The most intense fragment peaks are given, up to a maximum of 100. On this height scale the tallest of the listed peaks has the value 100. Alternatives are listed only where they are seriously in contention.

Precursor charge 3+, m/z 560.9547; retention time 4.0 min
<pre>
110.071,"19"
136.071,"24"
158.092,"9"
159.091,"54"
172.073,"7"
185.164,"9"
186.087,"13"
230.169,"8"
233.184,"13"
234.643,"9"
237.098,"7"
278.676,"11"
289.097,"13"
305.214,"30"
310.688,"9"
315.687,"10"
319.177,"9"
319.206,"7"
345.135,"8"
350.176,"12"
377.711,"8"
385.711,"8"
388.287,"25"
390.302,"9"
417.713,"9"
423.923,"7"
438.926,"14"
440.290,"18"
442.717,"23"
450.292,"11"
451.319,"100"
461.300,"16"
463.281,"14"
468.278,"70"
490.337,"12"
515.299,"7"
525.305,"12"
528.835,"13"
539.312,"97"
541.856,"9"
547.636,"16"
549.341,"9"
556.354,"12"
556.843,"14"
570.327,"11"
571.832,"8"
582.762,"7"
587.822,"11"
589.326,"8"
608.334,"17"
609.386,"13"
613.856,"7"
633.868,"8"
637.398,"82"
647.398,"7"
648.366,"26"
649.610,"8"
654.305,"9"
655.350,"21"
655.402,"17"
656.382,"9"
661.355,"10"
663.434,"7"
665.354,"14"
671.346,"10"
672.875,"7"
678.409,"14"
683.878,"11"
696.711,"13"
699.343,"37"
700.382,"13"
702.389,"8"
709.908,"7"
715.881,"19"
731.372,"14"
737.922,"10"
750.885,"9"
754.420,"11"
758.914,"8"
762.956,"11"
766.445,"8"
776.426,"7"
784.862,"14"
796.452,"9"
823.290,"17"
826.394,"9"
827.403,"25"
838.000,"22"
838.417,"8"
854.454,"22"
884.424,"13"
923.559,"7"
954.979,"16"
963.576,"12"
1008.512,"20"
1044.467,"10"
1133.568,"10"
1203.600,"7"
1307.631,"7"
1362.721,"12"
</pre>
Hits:
  (tmtpro)-YAC(cam)QGC(cam)WK(tmtpro) - 99%
PTMs: a TMTpro tag on the N-terminus, carbamidomethylation on C3, carbamidomethylation on C6 and a TMTpro tag on K8
Theoretical neutral mass: 1679.8409 Da
Source protein: Zinc finger and SCAN domain-containing protein 18 (ZSCAN18, Q8TBC5)
Order taken from the database: none
Fragment assignments: 451.319: y1, 637.398: y2, 319.206: y2++, 854.454: y4, 468.278: b1, 539.312: b2, 699.343: b3, 827.403: b4, 884.424: b5, 310.688: y2-NH3++, 671.346: a3, 159.091: imm. W, 305.214: cleaved tag

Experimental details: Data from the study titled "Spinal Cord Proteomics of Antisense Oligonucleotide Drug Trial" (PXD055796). This sample is of Homo sapiens origin. Experimental condition: run type: fraction series; material: spinal cord tissue; extract: high-pH reversed-phase peptide fraction; fraction: 06. enzyme=trypsin. Which instrument and fragmentation? Orbitrap Astral and HCD.